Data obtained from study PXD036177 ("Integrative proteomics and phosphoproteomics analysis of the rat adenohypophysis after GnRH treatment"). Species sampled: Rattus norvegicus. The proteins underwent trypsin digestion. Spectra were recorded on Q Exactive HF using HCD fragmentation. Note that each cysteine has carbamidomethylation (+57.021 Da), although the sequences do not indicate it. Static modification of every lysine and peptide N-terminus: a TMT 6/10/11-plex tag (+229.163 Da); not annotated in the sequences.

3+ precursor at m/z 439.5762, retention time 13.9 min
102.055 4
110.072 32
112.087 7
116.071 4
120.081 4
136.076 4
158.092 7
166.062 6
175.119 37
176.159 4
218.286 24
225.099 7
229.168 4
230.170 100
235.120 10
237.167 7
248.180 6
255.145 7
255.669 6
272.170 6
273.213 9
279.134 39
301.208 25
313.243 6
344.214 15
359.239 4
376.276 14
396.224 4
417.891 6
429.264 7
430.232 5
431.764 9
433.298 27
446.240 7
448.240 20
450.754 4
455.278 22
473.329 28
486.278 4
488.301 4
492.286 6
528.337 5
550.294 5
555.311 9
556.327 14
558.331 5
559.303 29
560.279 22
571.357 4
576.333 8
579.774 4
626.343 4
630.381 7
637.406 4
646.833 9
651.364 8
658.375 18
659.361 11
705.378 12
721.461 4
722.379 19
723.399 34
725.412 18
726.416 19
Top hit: NASGVVNSSPR
Conf.: 0.99
Formula: C51[13C]4H94N17[15N]O19
Calculated mass: 1315.7047 Da
Precursor error: +1.6 ppm
Backbone bonds with an ion: 7 of 10
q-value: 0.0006
Order not shown by the fragments: A2-G4
Fragment annotation:
102.055 4 ?
110.072 32 ?
112.087 7 Imm-R-NH3
116.071 4 ?
120.081 4 ?
136.076 4 ?
158.092 7 y1-NH3+
166.062 6 ?
175.119 37 y1+
176.159 4 ?
218.286 24 ?
225.099 7 ?
229.168 4 ?
230.170 100 intact tag
235.120 10 ?
237.167 7 ?
248.180 6 ?
255.145 7 y2-NH3+
255.669 6 ?
272.170 6 y2+
273.213 9 ?
279.134 39 ?
301.208 25 ?
313.243 6 ?
344.214 15 b1+
359.239 4 ?
376.276 14 ?
396.224 4 ?
417.891 6 ?
429.264 7 ?
430.232 5 ?
431.764 9 ?
433.298 27 ?
446.240 7 y4+
448.240 20 ?
450.754 4 ?
455.278 22 ?
473.329 28 ?
486.278 4 ?
488.301 4 ?
492.286 6 ?
528.337 5 ?
550.294 5 ?
555.311 9 ?
556.327 14 ?
558.331 5 ?
559.303 29 b4+
560.279 22 y5+
571.357 4 ?
576.333 8 ?
579.774 4 ?
626.343 4 ?
630.381 7 a5+
637.406 4 ?
646.833 9 ?
651.364 8 ?
658.375 18 b5+
659.361 11 ?
705.378 12 ?
721.461 4 ?
722.379 19 ?
723.399 34 ?
725.412 18 ?
726.416 19 ?